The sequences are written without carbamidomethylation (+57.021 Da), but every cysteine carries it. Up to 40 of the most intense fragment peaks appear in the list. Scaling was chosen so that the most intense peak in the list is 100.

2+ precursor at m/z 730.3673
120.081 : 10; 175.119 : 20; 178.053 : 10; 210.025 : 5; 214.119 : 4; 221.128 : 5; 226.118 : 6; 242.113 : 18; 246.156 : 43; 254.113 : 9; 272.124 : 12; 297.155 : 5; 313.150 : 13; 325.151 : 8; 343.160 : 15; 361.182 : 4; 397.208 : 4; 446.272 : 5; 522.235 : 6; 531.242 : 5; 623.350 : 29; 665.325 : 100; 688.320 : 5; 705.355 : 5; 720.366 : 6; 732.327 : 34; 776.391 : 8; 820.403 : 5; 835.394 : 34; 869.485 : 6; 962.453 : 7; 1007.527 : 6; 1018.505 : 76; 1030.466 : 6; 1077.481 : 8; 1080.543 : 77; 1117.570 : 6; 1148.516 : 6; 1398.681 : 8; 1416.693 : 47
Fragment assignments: 820.403 [y8], 1018.505 [y10], 1117.570 [y11], 272.124 [b3], 343.160 [b4], 254.113 [b3-H2O], 325.151 [b4-H2O]
First choice: EAAAVPTTTATDSPK (confidence 0.90)
Formula: C61H102N16O25 | Calculated mass: 1458.7202 Da | Share of listed intensity explained: 19% | Backbone bonds with an ion: 4 of 14 | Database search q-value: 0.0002 | Protein: Uncharacterized protein (LOC112287789, A0A2K1K050) | Residues: 158-172 | Precursor neutral mass: 1458.720 Da | Stretches of unproven order: E1-A3, P6-T7, T8-K15

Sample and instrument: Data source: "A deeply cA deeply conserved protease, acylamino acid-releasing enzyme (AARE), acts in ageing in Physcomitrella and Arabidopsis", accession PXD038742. enzyme=trypsin. MS used: Q Exactive.